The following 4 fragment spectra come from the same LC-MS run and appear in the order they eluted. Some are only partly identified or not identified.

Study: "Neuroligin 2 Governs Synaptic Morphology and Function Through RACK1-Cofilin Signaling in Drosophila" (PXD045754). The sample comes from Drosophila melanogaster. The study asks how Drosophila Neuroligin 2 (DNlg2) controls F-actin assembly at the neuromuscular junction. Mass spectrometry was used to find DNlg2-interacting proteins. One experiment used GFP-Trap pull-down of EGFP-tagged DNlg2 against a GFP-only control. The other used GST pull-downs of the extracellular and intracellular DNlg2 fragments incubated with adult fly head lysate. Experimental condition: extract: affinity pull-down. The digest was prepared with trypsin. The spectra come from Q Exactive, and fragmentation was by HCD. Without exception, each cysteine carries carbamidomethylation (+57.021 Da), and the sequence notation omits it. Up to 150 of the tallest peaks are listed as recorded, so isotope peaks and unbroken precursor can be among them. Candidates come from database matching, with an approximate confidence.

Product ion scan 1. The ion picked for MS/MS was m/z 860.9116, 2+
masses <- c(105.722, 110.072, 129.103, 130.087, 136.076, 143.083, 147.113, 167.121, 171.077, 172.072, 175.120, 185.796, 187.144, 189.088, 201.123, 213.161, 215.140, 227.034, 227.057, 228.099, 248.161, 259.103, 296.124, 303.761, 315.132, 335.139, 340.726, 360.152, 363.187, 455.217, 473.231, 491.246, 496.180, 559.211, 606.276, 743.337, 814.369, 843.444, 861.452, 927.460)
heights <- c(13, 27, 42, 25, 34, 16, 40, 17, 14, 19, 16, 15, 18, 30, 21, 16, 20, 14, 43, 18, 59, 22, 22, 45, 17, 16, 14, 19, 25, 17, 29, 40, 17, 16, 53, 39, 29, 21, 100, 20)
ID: TSGNYATVIAHN[Deamidated]QDTK - 95%
Share of listed intensity explained: 59%; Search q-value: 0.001; Measured neutral mass: 1719.809 Da
Ions assigned: {"248.161": "y2", "606.276": "y5", "129.103": "y1-H2O", "491.246": "y4", "147.113": "y1", "743.337": "y6", "136.076": "imm Y", "189.088": "b2", "473.231": "y4-H2O", "814.369": "y7", "110.072": "imm H", "363.187": "y3", "130.087": "y1-NH3", "259.103": "int(SGN)", "201.123": "int(TV)", "927.460": "y8", "172.072": "int(GN)", "360.152": "b4", "228.099": "b3-H2O", "496.180": "int(HN[Deamidated]QD)", "213.161": "int(VI)", "171.077": "b2-H2O"}

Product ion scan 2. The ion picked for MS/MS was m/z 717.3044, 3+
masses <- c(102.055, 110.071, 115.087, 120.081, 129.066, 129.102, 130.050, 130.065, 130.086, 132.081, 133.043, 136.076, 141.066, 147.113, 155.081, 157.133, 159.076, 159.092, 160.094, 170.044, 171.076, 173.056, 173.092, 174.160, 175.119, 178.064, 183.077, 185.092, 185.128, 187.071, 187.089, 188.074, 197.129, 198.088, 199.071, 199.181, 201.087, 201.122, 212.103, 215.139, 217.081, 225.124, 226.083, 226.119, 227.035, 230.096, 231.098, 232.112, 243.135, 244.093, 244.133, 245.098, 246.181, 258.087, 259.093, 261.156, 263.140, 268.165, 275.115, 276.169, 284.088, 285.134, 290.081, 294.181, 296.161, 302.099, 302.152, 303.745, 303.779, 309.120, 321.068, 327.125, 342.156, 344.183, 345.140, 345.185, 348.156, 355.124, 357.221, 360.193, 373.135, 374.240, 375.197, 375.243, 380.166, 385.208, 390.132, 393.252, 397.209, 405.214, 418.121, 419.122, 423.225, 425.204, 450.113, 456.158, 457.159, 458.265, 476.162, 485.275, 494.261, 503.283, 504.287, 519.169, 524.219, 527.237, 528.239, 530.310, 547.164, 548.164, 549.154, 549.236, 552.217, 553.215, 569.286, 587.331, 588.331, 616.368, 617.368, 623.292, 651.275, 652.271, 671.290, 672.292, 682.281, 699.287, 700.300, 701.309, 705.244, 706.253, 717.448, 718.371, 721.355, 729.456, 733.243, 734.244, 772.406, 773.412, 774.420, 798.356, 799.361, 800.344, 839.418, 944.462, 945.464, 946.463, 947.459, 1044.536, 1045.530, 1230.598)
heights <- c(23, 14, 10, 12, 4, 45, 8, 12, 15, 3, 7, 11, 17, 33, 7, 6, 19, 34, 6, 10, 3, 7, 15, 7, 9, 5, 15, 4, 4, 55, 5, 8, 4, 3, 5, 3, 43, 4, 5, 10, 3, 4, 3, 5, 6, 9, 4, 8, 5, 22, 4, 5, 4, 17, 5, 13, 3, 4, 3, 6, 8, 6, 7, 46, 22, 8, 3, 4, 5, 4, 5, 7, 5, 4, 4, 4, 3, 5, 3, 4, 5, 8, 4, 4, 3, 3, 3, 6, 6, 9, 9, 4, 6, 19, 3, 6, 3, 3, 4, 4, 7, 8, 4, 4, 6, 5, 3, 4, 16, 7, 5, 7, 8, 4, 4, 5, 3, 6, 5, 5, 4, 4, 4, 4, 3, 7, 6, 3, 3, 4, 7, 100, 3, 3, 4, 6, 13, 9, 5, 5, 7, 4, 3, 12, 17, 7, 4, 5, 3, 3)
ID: ADGEPCCEWVGDGGAGHFVK as its M+2 isotope - 99%
Share of listed intensity explained: 38%; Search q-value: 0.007; Measured neutral mass: 2148.891 Da (M+2 peak)
Ions assigned: {"187.071": "b2", "129.102": "y1-H2O", "159.092": "imm W", "147.113": "y1", "102.055": "imm E", "244.093": "b3", "159.076": "a2", "945.464": "y10 13C", "547.164": "int(EPCC)", "130.086": "y1-NH3", "110.071": "imm H", "772.406": "y8", "120.081": "imm F", "944.462": "y10", "418.121": "int(PCC)", "773.412": "y8 13C", "302.099": "int(DGE)", "188.074": "b2 13C", "284.088": "int(DGE-H2O)", "133.043": "imm C(cam)", "946.463": "y10 13C2", "548.164": "int(EPCC) 13C", "393.252": "y3", "734.244": "int(PCCEW) 13C", "160.094": "imm W 13C", "774.420": "y8 13C2", "342.156": "int(GHF)", "355.124": "b4-H2O", "587.331": "y5", "373.135": "b4", "245.098": "b3 13C", "345.140": "a4", "246.181": "y2", "419.122": "int(PCC) 13C", "476.162": "int(CEW)", "530.310": "y4", "733.243": "int(PCCEW)", "197.129": "y3 2+", "947.459": "y10 13C3", "588.331": "y5 13C", "450.113": "int(CCE)", "226.083": "b3-H2O"}

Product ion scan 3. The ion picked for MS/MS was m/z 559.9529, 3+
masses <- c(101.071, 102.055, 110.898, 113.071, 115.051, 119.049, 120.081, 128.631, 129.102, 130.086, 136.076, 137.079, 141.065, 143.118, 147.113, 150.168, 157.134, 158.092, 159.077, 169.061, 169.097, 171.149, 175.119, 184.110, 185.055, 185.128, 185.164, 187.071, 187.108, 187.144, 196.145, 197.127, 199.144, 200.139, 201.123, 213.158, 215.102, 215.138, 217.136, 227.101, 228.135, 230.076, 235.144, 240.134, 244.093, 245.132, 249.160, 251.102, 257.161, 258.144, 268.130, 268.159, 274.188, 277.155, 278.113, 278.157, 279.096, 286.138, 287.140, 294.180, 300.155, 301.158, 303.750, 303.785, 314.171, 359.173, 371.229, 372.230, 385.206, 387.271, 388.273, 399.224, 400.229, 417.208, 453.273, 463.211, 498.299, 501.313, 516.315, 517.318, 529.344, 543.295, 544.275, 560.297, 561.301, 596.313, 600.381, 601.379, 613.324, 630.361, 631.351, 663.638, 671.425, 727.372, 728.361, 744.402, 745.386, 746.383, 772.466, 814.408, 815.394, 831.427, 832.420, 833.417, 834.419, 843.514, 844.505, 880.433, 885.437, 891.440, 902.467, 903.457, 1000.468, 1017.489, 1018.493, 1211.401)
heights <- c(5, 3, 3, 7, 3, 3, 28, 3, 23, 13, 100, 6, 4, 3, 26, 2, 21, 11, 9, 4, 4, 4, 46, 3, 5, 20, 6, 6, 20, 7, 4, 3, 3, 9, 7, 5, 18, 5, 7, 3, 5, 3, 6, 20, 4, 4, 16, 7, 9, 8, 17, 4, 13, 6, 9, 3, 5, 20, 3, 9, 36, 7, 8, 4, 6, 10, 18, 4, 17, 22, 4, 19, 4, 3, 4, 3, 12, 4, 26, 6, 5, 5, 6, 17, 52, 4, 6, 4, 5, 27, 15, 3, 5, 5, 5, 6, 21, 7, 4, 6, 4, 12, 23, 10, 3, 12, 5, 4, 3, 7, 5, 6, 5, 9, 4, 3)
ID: IADVVYNASN[Deamidated]NELVR - 75%; else IADVVYNASNN[Deamidated]ELVR - 20%
Measured neutral mass: 1676.837 Da
Ions assigned for the first candidate: {"136.076": "imm Y", "175.119": "y1", "300.155": "b3", "630.361": "y5", "516.315": "y4", "832.420": "y7", "387.271": "y3", "157.134": "a2", "745.386": "y6", "187.108": "int(DV-CO)", "286.138": "int(ADV)", "185.128": "b2", "399.224": "b4", "215.102": "int(DV)", "371.229": "a4", "385.206": "int(ADVV)", "274.188": "y2", "498.299": "b5", "158.092": "y1-NH3", "833.417": "y7 13C", "278.113": "int(YN)", "159.077": "int(AS)", "1017.489": "y9", "257.161": "y2-NH3", "746.383": "y6 13C", "301.158": "b3 13C", "903.457": "y8", "185.164": "int(LV-CO)", "517.318": "y4 13C", "814.408": "y7-H2O", "314.171": "int(DVV)", "137.079": "imm Y 13C", "187.071": "int(AD)", "728.361": "y6-NH3", "1000.468": "y9-NH3", "213.158": "int(LV)", "727.372": "y6-H2O", "613.324": "y5-NH3", "388.273": "y3 13C", "815.394": "y7-NH3", "1018.493": "y9 13C", "141.065": "int(AS-H2O)", "372.230": "a4 13C", "171.149": "int(VV-CO)", "400.229": "b4 13C", "244.093": "int(NE)", "199.144": "int(VV)", "287.140": "int(ADV) 13C", "885.437": "y8-H2O", "834.419": "y7 13C2", "102.055": "imm E", "230.076": "int(N[Deamidated]N)"}

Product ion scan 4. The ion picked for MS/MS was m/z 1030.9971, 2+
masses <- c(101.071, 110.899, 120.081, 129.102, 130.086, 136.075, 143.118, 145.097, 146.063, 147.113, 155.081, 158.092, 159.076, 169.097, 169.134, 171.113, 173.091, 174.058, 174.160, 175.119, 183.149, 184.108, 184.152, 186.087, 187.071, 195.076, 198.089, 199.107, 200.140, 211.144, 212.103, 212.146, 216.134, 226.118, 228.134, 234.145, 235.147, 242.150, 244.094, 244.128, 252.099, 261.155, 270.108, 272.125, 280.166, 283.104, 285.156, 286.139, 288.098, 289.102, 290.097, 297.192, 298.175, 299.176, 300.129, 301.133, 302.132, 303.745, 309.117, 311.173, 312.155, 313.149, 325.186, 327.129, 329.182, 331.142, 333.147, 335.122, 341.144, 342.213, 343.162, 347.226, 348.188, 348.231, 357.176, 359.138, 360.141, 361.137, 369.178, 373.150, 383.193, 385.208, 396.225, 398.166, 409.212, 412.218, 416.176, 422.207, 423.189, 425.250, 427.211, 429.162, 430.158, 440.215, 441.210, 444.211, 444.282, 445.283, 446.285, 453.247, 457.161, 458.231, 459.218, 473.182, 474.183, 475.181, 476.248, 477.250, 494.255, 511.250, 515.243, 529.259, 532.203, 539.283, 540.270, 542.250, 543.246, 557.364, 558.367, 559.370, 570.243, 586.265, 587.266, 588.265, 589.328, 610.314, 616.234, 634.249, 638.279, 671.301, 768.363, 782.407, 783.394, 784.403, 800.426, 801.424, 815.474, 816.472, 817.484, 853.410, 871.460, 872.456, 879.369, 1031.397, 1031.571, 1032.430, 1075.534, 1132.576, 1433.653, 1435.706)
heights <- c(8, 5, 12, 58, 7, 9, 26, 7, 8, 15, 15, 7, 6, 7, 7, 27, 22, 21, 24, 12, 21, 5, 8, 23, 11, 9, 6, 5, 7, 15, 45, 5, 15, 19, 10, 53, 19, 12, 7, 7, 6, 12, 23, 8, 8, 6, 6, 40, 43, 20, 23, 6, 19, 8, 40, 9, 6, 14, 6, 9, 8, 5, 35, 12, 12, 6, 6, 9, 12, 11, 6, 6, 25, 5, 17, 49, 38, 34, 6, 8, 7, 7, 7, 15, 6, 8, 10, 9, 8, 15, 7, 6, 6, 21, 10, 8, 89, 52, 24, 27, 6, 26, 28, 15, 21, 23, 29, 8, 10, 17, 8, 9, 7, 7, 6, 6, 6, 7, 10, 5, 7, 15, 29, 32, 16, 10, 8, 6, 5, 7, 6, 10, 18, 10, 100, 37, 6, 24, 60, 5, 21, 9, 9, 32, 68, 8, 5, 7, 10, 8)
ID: GLDATAVGDEGGFAPNIQSNK - 99%
Share of listed intensity explained: 30%; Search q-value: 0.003; Measured neutral mass: 2059.980 Da
Ions assigned: {"800.426": "y7", "129.102": "y1-H2O", "286.139": "b3", "801.424": "y7 13C", "325.186": "int(PNI)", "476.248": "y4", "459.218": "y4-NH3", "453.247": "int(PNIQ)", "171.113": "b2", "143.118": "a2", "348.188": "y3", "440.215": "b5-H2O", "871.460": "y8", "783.394": "y7-NH3", "511.250": "b6-H2O", "357.176": "b4", "589.328": "y5", "147.113": "y1", "120.081": "imm F", "261.155": "y2", "329.182": "a4", "610.314": "b7-H2O", "228.134": "int(AVG)", "782.407": "y7-H2O", "1433.653": "y14", "784.403": "y7-NH3 13C", "529.259": "b6", "872.456": "y8 13C", "272.125": "int(VGD)", "101.071": "imm Q", "477.250": "y4 13C", "244.094": "int(EGG)", "396.225": "int(APNI)", "1132.576": "y11", "244.128": "y2-NH3", "130.086": "y1-NH3", "343.162": "int(AVGD)"}